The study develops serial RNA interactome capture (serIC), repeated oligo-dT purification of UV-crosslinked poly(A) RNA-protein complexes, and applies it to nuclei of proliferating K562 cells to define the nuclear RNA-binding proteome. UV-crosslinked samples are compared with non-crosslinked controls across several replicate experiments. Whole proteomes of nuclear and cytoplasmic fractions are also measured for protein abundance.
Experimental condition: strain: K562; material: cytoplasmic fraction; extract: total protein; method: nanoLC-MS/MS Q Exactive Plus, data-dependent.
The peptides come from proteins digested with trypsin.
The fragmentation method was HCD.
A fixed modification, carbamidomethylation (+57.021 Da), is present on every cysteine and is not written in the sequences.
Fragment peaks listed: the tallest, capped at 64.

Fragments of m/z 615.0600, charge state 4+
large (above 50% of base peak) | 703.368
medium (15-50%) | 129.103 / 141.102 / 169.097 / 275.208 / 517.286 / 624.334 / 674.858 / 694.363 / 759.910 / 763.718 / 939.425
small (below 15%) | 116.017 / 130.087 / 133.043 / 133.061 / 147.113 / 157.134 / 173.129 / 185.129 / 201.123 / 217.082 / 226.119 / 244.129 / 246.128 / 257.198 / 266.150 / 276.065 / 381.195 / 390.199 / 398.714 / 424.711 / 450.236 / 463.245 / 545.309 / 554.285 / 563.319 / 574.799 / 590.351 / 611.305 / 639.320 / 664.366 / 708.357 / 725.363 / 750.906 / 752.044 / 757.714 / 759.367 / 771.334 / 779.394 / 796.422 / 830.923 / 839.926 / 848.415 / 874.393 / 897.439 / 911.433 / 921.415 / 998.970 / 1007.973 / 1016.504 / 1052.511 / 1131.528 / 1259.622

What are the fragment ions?
* 147.113 = y1
* 275.208 = y2
* 590.351 = y5
* 517.286 = y9^2+
* 574.799 = y10^2+
* 624.334 = y11^2+
* 674.858 = y12^2+
* 703.368 = y13^2+
* 759.910 = y14^2+
* 839.926 = y15^2+
* 897.439 = y16^2+
* 763.718 = y21^3+
* 169.097 = b2
* 266.150 = b3
* 450.236 = b5
* 563.319 = b6
* 664.366 = b7
* 779.394 = b8
* 939.425 = b9
* 1052.511 = b10
* 129.103 = y1-18
* 130.087 = y1-17
* 257.198 = y2-18
* 694.363 = y13-18^2+
* 750.906 = y14-18^2+
* 830.923 = y15-18^2+
* 545.309 = b6-18
* 921.415 = b9-18
* 141.102 = a2
* 911.433 = a9
* 173.129 = internal SL-28
* 201.123 = internal SL
* 217.082 = internal TD
* 244.129 = internal DK
* 276.065 = internal DC
* 611.305 = internal PPSLTD
* 133.043 = immonium C(cam)

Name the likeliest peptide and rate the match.
APPPSLTDCIGTVDSRAESIDKK
Est. probability: 0.90

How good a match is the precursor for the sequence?
The calculated m/z is 615.0627, so the error is -4.4 ppm.

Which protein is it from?
Charged multivesicular body protein 5 (CHMP5, Q9NZZ3), residues 12 to 34.

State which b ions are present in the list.
b2, b3, b5, b6, b7, b8, b9 and b10.

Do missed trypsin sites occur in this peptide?
Uncut after R16 and K22; total 2.